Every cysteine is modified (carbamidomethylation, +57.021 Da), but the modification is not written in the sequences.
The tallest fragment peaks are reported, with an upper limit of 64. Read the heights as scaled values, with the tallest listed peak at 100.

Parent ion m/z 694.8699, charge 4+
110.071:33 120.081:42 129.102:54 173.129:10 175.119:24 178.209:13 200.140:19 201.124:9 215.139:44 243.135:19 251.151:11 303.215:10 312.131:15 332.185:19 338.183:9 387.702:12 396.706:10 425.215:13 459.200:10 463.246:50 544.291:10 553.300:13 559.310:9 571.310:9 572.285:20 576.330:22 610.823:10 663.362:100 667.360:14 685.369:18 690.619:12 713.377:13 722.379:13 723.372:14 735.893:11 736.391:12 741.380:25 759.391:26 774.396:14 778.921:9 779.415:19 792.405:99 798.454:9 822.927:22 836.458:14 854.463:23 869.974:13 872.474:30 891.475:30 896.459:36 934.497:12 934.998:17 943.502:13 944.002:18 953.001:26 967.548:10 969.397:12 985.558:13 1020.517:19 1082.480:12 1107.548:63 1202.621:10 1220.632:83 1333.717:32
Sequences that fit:
1. ELAKESTILFSSHILSEVESICKR, very high
Modifications: only the fixed ones
Precursor error: +1.0 ppm
Share of listed intensity explained: 86%
Backbone bonds with an ion: 19 of 23
Measured neutral mass: 2775.450 Da
Annotated peaks:
175.119  y(1)+
303.215  y(2)+
463.246  y(3)+
576.330  y(4)+
663.362  y(5)+
332.185  y(5)++
792.405  y(6)+
396.706  y(6)++
891.475  y(7)+
1020.517  y(8)+
1107.548  y(9)+
1220.632  y(10)+
610.823  y(10)++
1333.717  y(11)+
667.360  y(11)++
735.893  y(12)++
779.415  y(13)++
822.927  y(14)++
896.459  y(15)++
953.001  y(16)++
243.135  b(2)+
571.310  b(5)+
759.391  b(7)+
872.474  b(8)+
985.558  b(9)+
722.379  b(13)++
778.921  b(14)++
943.502  b(17)++
774.396  y(6)-H2O+
387.702  y(6)-H2O++
944.002  y(16)-H2O++
553.300  b(5)-H2O+
741.380  b(7)-H2O+
854.463  b(8)-H2O+
967.548  b(9)-H2O+
713.377  b(13)-H2O++
869.974  b(16)-H2O++
934.497  b(17)-H2O++
215.139  a(2)+
690.619  precursor-NH3++++
173.129  LS-CO internal
200.140  AK internal
201.124  LS internal
251.151  HI internal
312.131  SSH internal
338.183  SHI internal
425.215  SSHI internal
459.200  FSSH internal
110.071  imm(H)
120.081  imm(F)
736.391  y(12)++ isotope
934.998  b(17)-H2O++ isotope

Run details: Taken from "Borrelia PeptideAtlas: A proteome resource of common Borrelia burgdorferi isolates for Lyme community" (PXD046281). The sample was sourced from Borreliella burgdorferi. The sample: run type: fraction series; strain: B31-5A4; extract: total proteome, high pH reversed-phase fractionation; fraction: fraction 10.